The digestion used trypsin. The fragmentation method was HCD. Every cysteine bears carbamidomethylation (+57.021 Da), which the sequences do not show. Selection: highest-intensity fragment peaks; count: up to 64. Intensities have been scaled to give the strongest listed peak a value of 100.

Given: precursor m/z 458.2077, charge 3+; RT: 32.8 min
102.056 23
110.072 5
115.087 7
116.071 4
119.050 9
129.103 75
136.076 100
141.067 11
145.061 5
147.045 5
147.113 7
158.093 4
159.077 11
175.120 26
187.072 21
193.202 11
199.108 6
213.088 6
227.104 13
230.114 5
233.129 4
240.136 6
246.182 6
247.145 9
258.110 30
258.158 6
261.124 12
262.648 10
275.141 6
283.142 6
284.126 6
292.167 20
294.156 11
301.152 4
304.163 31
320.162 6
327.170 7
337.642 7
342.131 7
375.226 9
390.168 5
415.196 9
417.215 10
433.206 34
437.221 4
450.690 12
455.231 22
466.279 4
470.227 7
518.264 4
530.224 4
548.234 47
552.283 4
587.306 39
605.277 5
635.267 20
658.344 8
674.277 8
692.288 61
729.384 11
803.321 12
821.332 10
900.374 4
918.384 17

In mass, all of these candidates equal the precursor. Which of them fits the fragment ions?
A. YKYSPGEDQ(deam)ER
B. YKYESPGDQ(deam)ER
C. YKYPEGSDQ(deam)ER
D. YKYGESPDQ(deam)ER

Candidate C: YKYPEGSDQ(deam)ER. Matched b and y ions stand at 9 for A, 8 for B, 12 for C and 8 for D.

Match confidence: very high, 99%
Peak annotations:
m/z 102.06: imm E
m/z 136.08: imm Y
m/z 145.06: internal-GS
m/z 158.09: y1-NH3
m/z 159.08: internal-EG-CO
m/z 175.12: y1
m/z 187.07: internal-EG
m/z 199.11: internal-PE-CO
m/z 227.10: internal-PE
m/z 233.13: internal-YP-CO
m/z 261.12: internal-YP
m/z 275.14: b2-NH3
m/z 284.13: internal-PEG
m/z 292.17: b2
m/z 304.16: y2
m/z 337.64: y6-H2O^2
m/z 390.17: internal-YPE
m/z 415.20: y3-H2O
m/z 433.21: y3
m/z 437.22: b3-H2O
m/z 450.69: y8-H2O^2
m/z 455.23: b3
m/z 518.26: internal-KYPE
m/z 530.22: y4-H2O
m/z 548.23: y4
m/z 552.28: b4
m/z 605.28: y10^2
m/z 635.27: y5
m/z 674.28: y6-H2O
m/z 692.29: y6
m/z 803.32: y7-H2O
m/z 821.33: y7
m/z 900.37: y8-H2O
m/z 918.38: y8